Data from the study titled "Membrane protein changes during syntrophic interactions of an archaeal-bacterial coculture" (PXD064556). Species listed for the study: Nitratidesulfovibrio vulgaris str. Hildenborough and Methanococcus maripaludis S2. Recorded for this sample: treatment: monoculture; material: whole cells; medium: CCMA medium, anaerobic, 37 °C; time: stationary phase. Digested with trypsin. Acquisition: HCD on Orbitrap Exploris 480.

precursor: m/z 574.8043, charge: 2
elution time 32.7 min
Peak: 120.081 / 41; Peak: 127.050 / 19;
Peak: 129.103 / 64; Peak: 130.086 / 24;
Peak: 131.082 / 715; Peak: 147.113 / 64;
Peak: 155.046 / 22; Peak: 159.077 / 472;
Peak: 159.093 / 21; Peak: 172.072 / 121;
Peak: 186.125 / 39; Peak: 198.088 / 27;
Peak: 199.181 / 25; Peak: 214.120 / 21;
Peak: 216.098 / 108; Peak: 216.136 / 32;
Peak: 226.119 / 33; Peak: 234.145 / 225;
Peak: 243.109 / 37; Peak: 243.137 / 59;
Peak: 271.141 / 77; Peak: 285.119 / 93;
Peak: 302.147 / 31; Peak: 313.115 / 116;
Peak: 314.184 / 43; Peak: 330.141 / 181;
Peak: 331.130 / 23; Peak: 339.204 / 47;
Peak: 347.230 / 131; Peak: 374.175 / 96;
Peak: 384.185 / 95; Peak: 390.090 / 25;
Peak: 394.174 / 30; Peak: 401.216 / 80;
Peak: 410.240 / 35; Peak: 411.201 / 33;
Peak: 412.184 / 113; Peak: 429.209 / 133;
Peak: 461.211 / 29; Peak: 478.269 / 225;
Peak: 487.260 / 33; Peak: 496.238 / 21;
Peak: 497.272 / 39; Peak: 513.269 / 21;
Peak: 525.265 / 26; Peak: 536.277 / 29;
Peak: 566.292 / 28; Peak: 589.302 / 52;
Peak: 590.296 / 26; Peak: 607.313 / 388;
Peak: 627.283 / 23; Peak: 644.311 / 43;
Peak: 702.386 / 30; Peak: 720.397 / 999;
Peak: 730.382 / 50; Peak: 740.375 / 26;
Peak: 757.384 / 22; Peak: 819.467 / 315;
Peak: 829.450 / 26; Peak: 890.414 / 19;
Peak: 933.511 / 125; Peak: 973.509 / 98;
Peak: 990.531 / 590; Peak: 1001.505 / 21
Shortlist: {"SAGNVLEMLSK": 0.99}
Mods: none | Molecular formula: C48H85N13O17S | Calculated monoisotopic mass: 1147.5907 Da | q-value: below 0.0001 | Organism: Methanococcus maripaludis | Observed mass: 1147.594 Da | Stretches of unproven order: S1-A2
Fragment assignments:
m/z 129.103: y1-H2O
m/z 130.086: y1-NH3
m/z 131.082: a2
m/z 147.113: y1
m/z 159.077: b2
m/z 172.072: internal GN
m/z 186.125: internal NV-CO
m/z 198.088: b3-H2O
m/z 214.120: internal NV
m/z 216.098: b3
m/z 216.136: y2-H2O
m/z 234.145: y2
m/z 243.109: internal AGN
m/z 271.141: internal GNV
m/z 302.147: a4
m/z 313.115: b4-NH3
m/z 330.141: b4
m/z 347.230: y3
m/z 374.175: internal LEM
m/z 401.216: a5
m/z 410.240: y7++
m/z 411.201: b5-H2O
m/z 412.184: b5-NH3
m/z 429.209: b5
m/z 478.269: y4
m/z 487.260: y9-NH3++
m/z 525.265: b6-NH3
m/z 566.292: p-NH3++
m/z 589.302: y5-H2O
m/z 607.313: y5
m/z 702.386: y6-H2O
m/z 720.397: y6
m/z 819.467: y7
m/z 933.511: y8
m/z 973.509: y9-NH3
m/z 990.531: y9